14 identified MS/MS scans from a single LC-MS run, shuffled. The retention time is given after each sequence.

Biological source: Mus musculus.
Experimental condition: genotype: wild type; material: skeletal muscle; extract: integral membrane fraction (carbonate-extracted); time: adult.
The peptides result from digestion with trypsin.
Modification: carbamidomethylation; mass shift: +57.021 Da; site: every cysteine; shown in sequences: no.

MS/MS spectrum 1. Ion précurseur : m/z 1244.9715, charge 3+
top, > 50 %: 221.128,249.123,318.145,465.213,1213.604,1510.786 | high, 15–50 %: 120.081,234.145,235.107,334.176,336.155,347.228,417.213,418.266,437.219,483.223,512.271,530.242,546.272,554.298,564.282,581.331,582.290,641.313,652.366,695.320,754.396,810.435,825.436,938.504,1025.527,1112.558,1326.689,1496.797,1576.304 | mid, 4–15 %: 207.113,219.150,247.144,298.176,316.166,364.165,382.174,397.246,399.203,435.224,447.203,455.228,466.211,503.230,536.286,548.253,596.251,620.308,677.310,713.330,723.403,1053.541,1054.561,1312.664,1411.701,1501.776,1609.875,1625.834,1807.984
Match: TFSFVMPSLVDEIALDKDDLGLITSSQSAAYAISK
P(correct): 99%
Alternative assignments: n/a
What each peak is: 1510.786: y29++; 221.128: a2+; 465.213: b4-H2O+; 249.123: b2+; 318.145: b3-H2O+; 1213.604: y12+; 564.282: b5-H2O+; 334.176: int SFV; 235.107: int FS; 336.155: b3+; 1576.304: y30++; 582.290: b5+; 418.266: y4+; 120.081: F immonium; 581.331: y5+; 1112.558: y11+; 695.320: b6-H2O+; 234.145: y2+; 1326.689: y13+; 483.223: b4+; 810.435: y8+; 554.298: a5+; 652.366: y6+; 1025.527: y10+; 1496.797: y15+; 512.271: int PSLVD; 347.228: y3+; 641.313: int PSLVDE; 207.113: int FS-CO; 397.246: int PSLV; 1625.834: y31++; 364.165: int FSF-H2O; 723.403: y7+; 1312.664: y25++; 1609.875: y16+; 316.166: int SFV-H2O; 1501.776: y29-H2O++; 455.228: a4+; 298.176: int PSL; 247.144: int FV; 435.224: int YAIS; 713.330: b6+; 382.174: int FSF; 219.150: int FV-CO
Elution time: 141.1 minutes

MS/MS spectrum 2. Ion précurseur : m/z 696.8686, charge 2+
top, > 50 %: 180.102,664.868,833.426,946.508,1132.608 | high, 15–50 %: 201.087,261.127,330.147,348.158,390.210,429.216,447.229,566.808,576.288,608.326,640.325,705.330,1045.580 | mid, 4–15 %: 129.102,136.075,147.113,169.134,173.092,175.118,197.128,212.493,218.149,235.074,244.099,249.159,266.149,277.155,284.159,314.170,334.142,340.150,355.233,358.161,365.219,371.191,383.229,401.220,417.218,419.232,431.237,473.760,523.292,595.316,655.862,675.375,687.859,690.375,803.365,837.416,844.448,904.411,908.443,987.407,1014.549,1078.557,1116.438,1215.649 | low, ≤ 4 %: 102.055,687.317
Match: IM[Oxidation]SVIKEWGTGR
P(correct): 99%
Alternative assignments: n/a
What each peak is: 664.868: p-CH4SO++; 1132.608: y10+; 833.426: y7+; 946.508: y8+; 705.330: y6+; 576.288: y5+; 640.325: y11++; 608.326: y11-CH4SO++; 566.808: y10++; 261.127: b2+; 429.216: b4-H2O+; 348.158: b3+; 1045.580: y9+; 390.210: y4+; 447.229: b4+; 330.147: b3-H2O+; 197.128: b2-CH4SO+; 175.118: y1+; 383.229: b4-CH4SO+; 473.760: y8++; 687.859: p-H2O++; 417.218: y7++; 419.232: a4+; 523.292: y9++; 284.159: b3-CH4SO+; 334.142: int M[Oxidation]SV; 1215.649: y11-CH4SO+; 235.074: int M[Oxidation]S; 687.317: y6-H2O+; 102.055: E immonium
Elution time: 72.1 minutes

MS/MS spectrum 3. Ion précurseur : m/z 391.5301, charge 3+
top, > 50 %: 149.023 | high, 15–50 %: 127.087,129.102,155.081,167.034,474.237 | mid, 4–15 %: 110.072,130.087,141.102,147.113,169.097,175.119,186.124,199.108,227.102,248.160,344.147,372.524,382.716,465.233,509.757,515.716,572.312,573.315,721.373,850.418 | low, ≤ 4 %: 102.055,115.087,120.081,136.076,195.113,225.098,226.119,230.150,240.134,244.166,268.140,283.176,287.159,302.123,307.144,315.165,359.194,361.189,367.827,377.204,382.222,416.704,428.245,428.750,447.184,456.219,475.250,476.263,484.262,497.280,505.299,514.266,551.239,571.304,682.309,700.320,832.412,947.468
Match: GPAPESEKETK
P(correct): 99%
Alternative assignments: n/a
What each peak is: 129.102: y1-H2O+; 474.237: y8++; 127.087: a2+; 155.081: b2+; 248.160: y2+; 721.373: y6+; 509.757: y9++; 147.113: y1+; 850.418: y7+; 130.087: y1-NH3+; 372.524: y10+++; 465.233: y8-H2O++; 226.119: b3+; 102.055: E immonium; 359.194: y3-H2O+; 700.320: int PESEKE; 505.299: y4+; 832.412: y7-H2O+; 230.150: y2-H2O+; 947.468: y8+; 377.204: y3+; 416.704: y7-H2O++; 361.189: y6++
Elution time: 15.2 minutes

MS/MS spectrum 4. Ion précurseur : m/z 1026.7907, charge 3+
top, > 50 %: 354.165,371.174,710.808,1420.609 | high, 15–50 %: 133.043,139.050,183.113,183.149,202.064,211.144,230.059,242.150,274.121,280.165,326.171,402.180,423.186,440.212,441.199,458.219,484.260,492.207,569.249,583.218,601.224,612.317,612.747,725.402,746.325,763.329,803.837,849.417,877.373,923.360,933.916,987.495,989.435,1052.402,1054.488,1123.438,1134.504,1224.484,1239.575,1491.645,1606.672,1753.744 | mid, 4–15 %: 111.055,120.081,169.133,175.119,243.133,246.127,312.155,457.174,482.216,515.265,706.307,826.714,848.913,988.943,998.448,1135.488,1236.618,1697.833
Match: [Gln->pyro-Glu]-QELSCPLCLQLFDAPVTAECGHSFCR
P(correct): 99%
Alternative assignments: n/a
What each peak is: 1420.609: y12+; 354.165: b3+; 371.174: int CPL; 710.808: y12++; 1224.484: y10+; 1239.575: y21++; 583.218: b5-H2O+; 612.317: int PLCLQ; 1491.645: y13+; 423.186: b4-H2O+; 133.043: C(cam) immonium; 746.325: y13++; 441.199: b4+; 1052.402: y8+; 923.360: y7+; 402.180: int CLQ; 1123.438: y9+; 569.249: y4+; 183.149: int PL-CO; 725.402: int PLCLQL; 1606.672: y14+; 877.373: y15++; 933.916: y16++; 612.747: y10++; 763.329: y6+; 484.260: int PLCL; 242.150: int LQ; 1753.744: y15+; 326.171: a3+; 1134.504: y19++; 803.837: y14++; 989.435: y17-NH3++; 211.144: int PL; 601.224: b5+; 1054.488: y18++; 274.121: int LC; 175.119: y1+; 243.133: int EL; 482.216: y3+; 120.081: F immonium; 515.265: int LCLQ; 706.307: y5+; 246.127: int LC-CO; 988.943: y17-H2O++
Elution time: 135.7 minutes

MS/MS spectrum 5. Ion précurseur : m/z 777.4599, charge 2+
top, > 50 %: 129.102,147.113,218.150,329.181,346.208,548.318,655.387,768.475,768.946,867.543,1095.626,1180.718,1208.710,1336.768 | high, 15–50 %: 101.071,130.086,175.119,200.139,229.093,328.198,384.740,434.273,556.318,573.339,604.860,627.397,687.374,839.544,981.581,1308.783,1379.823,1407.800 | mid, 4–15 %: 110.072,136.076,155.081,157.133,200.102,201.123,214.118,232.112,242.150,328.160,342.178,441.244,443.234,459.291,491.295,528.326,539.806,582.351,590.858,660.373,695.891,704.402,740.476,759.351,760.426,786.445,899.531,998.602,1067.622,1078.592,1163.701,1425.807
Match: RTGQIVLVNNIQAK
P(correct): 99%
Alternative assignments: n/a
What each peak is: 1095.626: b10+; 768.946: p-NH3++; 218.150: y2+; 1208.710: b11+; 548.318: b10++; 867.543: b8+; 1180.718: a11+; 768.475: b7+; 346.208: y3+; 655.387: b6+; 129.102: y1-H2O+; 1336.768: b12+; 147.113: y1+; 329.181: y3-NH3+; 981.581: b9+; 328.198: y3-H2O+; 384.740: b7++; 604.860: b11++; 130.086: y1-NH3+; 1407.800: b13+; 556.318: b5+; 687.374: y6+; 839.544: a8+; 101.071: Q immonium; 434.273: b8++; 229.093: int NN; 200.139: y2-H2O+; 627.397: a6+; 573.339: y5+; 491.295: b9++; 899.531: y8+; 459.291: y4+; 441.244: int LVNN; 342.178: int NNI; 1078.592: b10-NH3+; 242.150: int QI; 200.102: int QA; 740.476: a7+; 998.602: y9+; 704.402: b13++; 786.445: y7+; 660.373: b12-NH3++; 328.160: int VNN; 539.806: b10-NH3++; 201.123: y2-NH3+; 528.326: a5+; 695.891: b13-NH3++; 443.234: b4+; 214.118: int VN
Elution time: 67.2 minutes

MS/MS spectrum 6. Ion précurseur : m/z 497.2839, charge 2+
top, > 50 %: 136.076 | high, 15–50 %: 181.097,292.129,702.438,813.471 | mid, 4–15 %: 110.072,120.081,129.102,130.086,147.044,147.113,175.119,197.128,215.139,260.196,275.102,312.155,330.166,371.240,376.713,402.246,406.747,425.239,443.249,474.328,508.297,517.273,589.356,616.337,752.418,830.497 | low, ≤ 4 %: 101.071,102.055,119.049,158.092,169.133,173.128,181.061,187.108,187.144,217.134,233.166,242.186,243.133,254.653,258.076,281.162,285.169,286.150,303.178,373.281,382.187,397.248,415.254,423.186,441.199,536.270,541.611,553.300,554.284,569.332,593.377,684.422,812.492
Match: YQLDTLLK
P(correct): 99%
Alternative assignments: n/a
What each peak is: 136.076: Y immonium; 702.438: y6+; 813.471: y7-NH3+; 292.129: b2+; 129.102: y1-H2O+; 330.166: int LDT; 260.196: y2+; 147.113: y1+; 474.328: y4+; 589.356: y5+; 275.102: b2-NH3+; 443.249: int LDTL; 215.139: int TL; 830.497: y7+; 130.086: y1-NH3+; 312.155: int LDT-H2O; 406.747: y7-H2O++; 197.128: int TL-H2O; 373.281: y3+; 187.144: int TL-CO; 101.071: Q immonium; 684.422: y6-H2O+; 242.186: y2-H2O+; 812.492: y7-H2O+
Elution time: 93.2 minutes

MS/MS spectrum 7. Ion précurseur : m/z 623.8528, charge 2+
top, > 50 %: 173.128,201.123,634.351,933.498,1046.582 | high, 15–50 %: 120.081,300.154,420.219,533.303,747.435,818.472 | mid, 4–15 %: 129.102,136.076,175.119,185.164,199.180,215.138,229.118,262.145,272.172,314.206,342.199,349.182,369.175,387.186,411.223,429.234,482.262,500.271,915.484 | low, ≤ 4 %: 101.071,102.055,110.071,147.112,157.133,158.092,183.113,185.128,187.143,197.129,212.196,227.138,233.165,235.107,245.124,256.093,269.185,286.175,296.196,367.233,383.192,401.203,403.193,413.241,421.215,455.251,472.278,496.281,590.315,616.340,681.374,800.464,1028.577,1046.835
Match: SLLDALTLASSR
P(correct): 99%
Alternative assignments: n/a
What each peak is: 173.128: a2+; 933.498: y9+; 634.351: y6+; 201.123: b2+; 1046.582: y10+; 747.435: y7+; 818.472: y8+; 533.303: y5+; 420.219: y4+; 300.154: int LDA; 349.182: y3+; 175.119: y1+; 229.118: int LD; 482.262: b5-H2O+; 429.234: b4+; 314.206: b3+; 500.271: b5+; 411.223: b4-H2O+; 915.484: y9-H2O+; 215.138: int LT; 342.199: int LLD; 185.128: int AL; 296.196: b3-H2O+; 472.278: a5+; 800.464: y8-H2O+; 616.340: y6-H2O+; 157.133: int AL-CO; 1028.577: y10-H2O+; 401.203: int DALT; 413.241: int LLDA; 187.143: int LT-CO; 245.124: y2-NH3+; 403.193: y4-NH3+; 183.113: b2-H2O+; 197.129: int LT-H2O; 286.175: int ALT; 158.092: y1-NH3+
Elution time: 127.2 minutes

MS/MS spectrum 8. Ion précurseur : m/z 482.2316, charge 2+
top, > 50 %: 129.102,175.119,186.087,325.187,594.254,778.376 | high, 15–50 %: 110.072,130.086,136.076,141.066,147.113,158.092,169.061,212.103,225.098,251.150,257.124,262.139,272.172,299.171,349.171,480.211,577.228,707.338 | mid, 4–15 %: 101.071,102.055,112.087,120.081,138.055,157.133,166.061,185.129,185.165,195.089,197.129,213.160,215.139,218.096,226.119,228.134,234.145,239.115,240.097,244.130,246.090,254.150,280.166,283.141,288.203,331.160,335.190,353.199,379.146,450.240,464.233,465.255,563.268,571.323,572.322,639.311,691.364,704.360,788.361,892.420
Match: ANAINMSDK
P(correct): 99%
Alternative assignments: n/a
What each peak is: 186.087: b2+; 594.254: y5+; 129.102: y1-H2O+; 778.376: y7+; 707.338: y6+; 349.171: y3+; 257.124: b3+; 169.061: b2-NH3+; 147.113: y1+; 158.092: a2+; 130.086: y1-NH3+; 480.211: y4+; 262.139: y2+; 577.228: y5-NH3+; 299.171: int NAI; 157.133: int AI-CO; 246.090: int NM; 240.097: b3-NH3+; 892.420: y8+; 218.096: int NM-CO; 228.134: int IN; 244.130: y2-H2O+; 185.129: int AI; 331.160: y3-H2O+; 239.115: b3-H2O+
Elution time: 36.0 minutes

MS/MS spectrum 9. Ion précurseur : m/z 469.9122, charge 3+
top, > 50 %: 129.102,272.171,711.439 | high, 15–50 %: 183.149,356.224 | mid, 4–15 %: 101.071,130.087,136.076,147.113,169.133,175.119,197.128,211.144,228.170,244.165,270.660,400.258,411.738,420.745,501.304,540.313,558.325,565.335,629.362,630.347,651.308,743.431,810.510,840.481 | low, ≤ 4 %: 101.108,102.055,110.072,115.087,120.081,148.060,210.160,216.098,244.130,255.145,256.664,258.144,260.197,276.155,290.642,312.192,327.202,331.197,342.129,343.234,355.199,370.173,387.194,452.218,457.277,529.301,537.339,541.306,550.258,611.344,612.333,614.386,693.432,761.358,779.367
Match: KISQTAQTYDPR
P(correct): 99%
Alternative assignments: n/a
What each peak is: 272.171: y2+; 175.119: y1+; 136.076: Y immonium; 101.071: Q immonium; 540.313: b5-H2O+; 270.660: b5-H2O++; 629.362: b6+; 651.308: y5+; 558.325: b5+; 255.145: y2-NH3+; 779.367: y6+; 612.333: b6-NH3+; 101.108: a1+; 312.192: b3-NH3+; 457.277: b4+; 550.258: y4+; 370.173: y3-NH3+; 611.344: b6-H2O+; 387.194: y3+; 761.358: y6-H2O+
Elution time: 40.3 minutes

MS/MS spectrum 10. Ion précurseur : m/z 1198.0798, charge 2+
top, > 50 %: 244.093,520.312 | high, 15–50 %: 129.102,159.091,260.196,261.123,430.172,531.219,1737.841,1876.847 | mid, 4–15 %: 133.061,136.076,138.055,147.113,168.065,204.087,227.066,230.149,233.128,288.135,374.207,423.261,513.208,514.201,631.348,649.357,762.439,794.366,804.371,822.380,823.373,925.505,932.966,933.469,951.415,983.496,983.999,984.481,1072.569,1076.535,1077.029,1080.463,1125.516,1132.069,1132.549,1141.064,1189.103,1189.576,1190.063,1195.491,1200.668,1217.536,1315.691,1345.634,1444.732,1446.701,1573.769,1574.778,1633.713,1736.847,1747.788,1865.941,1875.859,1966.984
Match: DQWTKYEEDKFYLEPYLK
P(correct): 99%
Alternative assignments: n/a
What each peak is: 520.312: y4+; 244.093: b2+; 261.123: int PY; 129.102: y1-H2O+; 1737.841: y13+ M+1; 159.091: W immonium; 430.172: b3+; 531.219: b4+; 260.196: y2+; 1876.847: b14+ M+1; 374.207: int PYL; 1736.847: y13+; 649.357: y5+; 1189.576: p-NH3++; 822.380: b6+; 1875.859: b14+; 230.149: int TK; 1077.029: y16++ M+1; 983.999: y15++ M+1; 1574.778: y12+ M+1; 1200.668: y9+; 233.128: int PY-CO; 631.348: y5-H2O+; 925.505: y7+; 933.469: y14++ M+1; 136.076: Y immonium; 1573.769: y12+; 762.439: y6+; 1072.569: y8+; 147.113: y1+; 1195.491: b9+; 983.496: y15++; 1444.732: y11+; 423.261: y3+; 288.135: int WT; 951.415: b7+; 1076.535: y16++; 804.371: b6-H2O+; 227.066: b2-NH3+; 1080.463: b8+; 1315.691: y10+; 1633.713: b12+; 513.208: b4-H2O+; 932.966: y14++
Elution time: 116.3 minutes

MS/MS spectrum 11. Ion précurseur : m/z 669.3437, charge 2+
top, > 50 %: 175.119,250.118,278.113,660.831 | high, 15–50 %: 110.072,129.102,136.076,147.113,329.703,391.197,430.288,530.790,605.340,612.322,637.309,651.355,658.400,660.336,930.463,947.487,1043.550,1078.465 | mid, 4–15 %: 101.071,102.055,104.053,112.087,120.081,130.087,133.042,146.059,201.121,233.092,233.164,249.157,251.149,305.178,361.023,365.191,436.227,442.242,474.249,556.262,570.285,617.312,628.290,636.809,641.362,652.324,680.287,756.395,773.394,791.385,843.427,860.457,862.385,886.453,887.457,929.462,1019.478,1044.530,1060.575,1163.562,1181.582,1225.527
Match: NYLSSDVEVRR
P(correct): 99%
Alternative assignments: n/a
What each peak is: 250.118: a2+; 175.119: y1+; 660.831: p-NH3++; 278.113: b2+; 329.703: y5++; 930.463: y8-NH3+; 136.076: Y immonium; 391.197: b3+; 660.336: p-H2O++; 658.400: y5+; 947.487: y8+; 1043.550: y9-NH3+; 530.790: y9++; 430.288: y3+; 612.322: y10++; 1060.575: y9+; 1163.562: b10+; 474.249: y8++; 860.457: y7+; 112.087: R-NH3 immonium; 843.427: y7-NH3+; 102.055: E immonium; 201.121: int LS; 756.395: y6-NH3+; 680.287: b6+
Elution time: 58.4 minutes

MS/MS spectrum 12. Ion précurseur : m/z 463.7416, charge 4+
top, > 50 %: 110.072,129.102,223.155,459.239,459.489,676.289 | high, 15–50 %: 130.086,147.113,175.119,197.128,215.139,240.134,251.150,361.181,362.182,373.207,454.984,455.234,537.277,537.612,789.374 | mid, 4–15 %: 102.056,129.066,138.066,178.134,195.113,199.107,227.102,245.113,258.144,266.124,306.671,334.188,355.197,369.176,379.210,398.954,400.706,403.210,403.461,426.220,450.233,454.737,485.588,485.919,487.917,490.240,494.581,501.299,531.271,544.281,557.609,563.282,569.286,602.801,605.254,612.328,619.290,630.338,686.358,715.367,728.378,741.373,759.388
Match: EIHQEKAEKEEKPEK
P(correct): 99%
Alternative assignments: n/a
What each peak is: 129.102: y1-H2O+; 110.072: H immonium; 459.489: p-NH3++++; 459.239: p-H2O++++; 251.150: y4++; 373.207: y3+; 215.139: a2+; 537.612: y13+++ M+1; 537.277: y13+++; 147.113: y1+; 362.182: b3-H2O+; 130.086: y1-NH3+; 619.290: b5-H2O+; 569.286: b14+++; 102.056: a1+; 403.461: y13++++ M+1; 227.102: int PE; 544.281: y9++; 490.240: b4-H2O+; 403.210: y13++++; 306.671: y5-H2O++; 759.388: y6+; 258.144: y2-H2O+; 199.107: int PE-CO; 355.197: y3-H2O+; 630.338: y5+; 501.299: y4+; 728.378: y12-NH3++; 379.210: int IHQ; 741.373: y6-H2O+; 612.328: y5-H2O+; 602.801: b10-H2O++; 266.124: int HQ
Likely co-fragmented peptide: HIAEDADR (2+), giving 175.119: y1+; 361.181: y3+; 605.254: y5+; 676.289: y6+; 789.374: y7+
Elution time: 16.7 minutes

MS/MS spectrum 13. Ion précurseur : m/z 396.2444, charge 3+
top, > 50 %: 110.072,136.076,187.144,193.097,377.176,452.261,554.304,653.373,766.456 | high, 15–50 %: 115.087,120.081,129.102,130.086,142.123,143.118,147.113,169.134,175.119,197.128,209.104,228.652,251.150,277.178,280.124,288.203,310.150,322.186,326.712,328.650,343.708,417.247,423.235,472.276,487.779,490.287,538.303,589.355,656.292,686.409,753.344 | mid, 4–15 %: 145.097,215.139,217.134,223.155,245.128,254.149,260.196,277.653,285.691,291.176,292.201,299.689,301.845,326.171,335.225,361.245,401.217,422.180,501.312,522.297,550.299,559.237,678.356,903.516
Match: KKPFPVETLK
P(correct): 99%
Alternative assignments: n/a
What each peak is: 129.102: b2++; 490.287: y4+; 147.113: y1+; 589.355: y5+; 130.086: y1-NH3+; 120.081: F immonium; 686.409: y6+; 343.708: y6++; 472.276: y4-H2O+; 361.245: y3+; 260.196: y2+; 291.176: b5-NH3++; 299.689: b5++
Likely co-fragmented peptide: ITAHLVHELR (3+), giving 175.119: y1+; 215.139: b2+; 288.203: y2+; 417.247: y3+; 423.235: b4+; 554.304: y4+; 653.373: y5+; 766.456: y6+; 903.516: y7+
Elution time: 50.2 minutes

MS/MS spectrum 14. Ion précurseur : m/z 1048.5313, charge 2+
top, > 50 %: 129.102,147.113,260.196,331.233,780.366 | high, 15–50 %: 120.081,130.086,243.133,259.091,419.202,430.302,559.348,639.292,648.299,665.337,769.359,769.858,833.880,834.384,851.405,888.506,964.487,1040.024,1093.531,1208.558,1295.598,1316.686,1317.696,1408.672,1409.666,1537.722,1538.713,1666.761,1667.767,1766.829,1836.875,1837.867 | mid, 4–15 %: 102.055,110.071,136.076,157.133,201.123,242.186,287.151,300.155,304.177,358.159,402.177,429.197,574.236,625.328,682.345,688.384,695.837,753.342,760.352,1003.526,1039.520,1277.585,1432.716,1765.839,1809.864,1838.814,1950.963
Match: FRDFVDALEDSLEEVALK
P(correct): 99%
Alternative assignments: n/a
What each peak is: 780.366: b6+; 147.113: y1+; 331.233: y3+; 260.196: y2+; 129.102: y1-H2O+; 1667.767: b14+ M+1; 834.384: b7-NH3+; 1208.558: b10+; 430.302: y4+; 1837.867: b16+ M+1; 964.487: b8+; 130.086: y1-NH3+; 1666.761: b14+; 1093.531: b9+; 665.337: b5+; 888.506: y8+; 120.081: F immonium; 833.880: b14++; 769.858: b13++ M+1; 1040.024: p-NH3++; 648.299: b11++; 1409.666: b12+ M+1; 559.348: y5+; 1538.713: b13+ M+1; 1295.598: b11+; 1317.696: y12+ M+1; 851.405: b7+; 259.091: int EE; 1537.722: b13+; 1316.686: y12+; 1836.875: b16+; 769.359: b13++; 639.292: b11-H2O++; 243.133: int LE; 1408.672: b12+; 419.202: b3+; 287.151: b2-NH3+; 201.123: int SL; 358.159: int LED; 242.186: y2-H2O+; 304.177: b2+; 695.837: b12-H2O++; 1277.585: b11-H2O+; 688.384: y6+; 102.055: E immonium; 1039.520: p-H2O++; 1003.526: y9+; 300.155: int DAL; 429.197: int DALE; 1765.839: b15+; 402.177: b3-NH3+; 760.352: b13-H2O++
Elution time: 143.3 minutes